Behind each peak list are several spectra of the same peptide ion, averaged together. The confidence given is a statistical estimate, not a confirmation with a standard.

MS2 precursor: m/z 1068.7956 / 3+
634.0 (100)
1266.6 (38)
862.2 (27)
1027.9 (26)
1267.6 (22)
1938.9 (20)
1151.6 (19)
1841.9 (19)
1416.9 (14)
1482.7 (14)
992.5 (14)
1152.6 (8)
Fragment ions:
- 1266.6: y10
- 634.0: y10^2
- 862.2: y14^2
- 1027.9: y17^2 +SED
- 1151.6: b9
- 1482.7: b12 +SED
- 1938.9: b16
- 1416.9: b24-H3PO4^2
- 1152.6: b9 iso1
- 1267.6: y10 iso1
Assignment: RINS[+79.9663]MNNLQSEDLNNDPMNQQDYDKK - possible / RINSMNNLQS[+79.9663]EDLNNDPMNQQDYDKK - unlikely

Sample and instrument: Organism of origin: Plasmodium falciparum. Which fragmentation method? CID. Fragment tolerance: 0.5 m/z.